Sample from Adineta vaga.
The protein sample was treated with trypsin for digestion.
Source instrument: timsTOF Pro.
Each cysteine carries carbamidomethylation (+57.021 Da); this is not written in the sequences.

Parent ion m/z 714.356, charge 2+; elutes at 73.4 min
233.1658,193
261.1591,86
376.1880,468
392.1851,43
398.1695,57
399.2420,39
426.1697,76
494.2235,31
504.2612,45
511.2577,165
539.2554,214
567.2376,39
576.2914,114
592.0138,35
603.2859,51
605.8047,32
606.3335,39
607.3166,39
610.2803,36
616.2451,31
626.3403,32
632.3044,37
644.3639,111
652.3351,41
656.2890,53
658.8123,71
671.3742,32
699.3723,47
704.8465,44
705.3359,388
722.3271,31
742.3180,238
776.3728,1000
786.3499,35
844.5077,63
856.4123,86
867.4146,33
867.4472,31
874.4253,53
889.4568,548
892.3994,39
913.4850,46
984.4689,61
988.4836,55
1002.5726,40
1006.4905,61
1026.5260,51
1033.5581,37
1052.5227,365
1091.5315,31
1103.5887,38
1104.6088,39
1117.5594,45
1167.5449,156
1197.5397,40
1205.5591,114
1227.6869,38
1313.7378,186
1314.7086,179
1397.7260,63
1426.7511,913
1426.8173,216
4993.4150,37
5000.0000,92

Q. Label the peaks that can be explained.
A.
mz,ion
576.2914,y4
705.3359,y5
776.3728,y6
889.4568,y7
1052.5227,y8
1167.5449,y9
261.1591,b2
376.1880,b3
539.2554,b4
652.3351,b5
233.1658,a2
511.2577,a4
392.1851,internal DYI
426.1697,internal FDY

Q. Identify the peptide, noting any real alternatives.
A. LFDYIAECLQR (0.99)

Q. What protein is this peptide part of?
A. Phosphotransferase (EDS130_LOCUS22207, A0A815VII7, Adineta ricciae), residues 158 to 168; number of other genes with the same peptide: 17.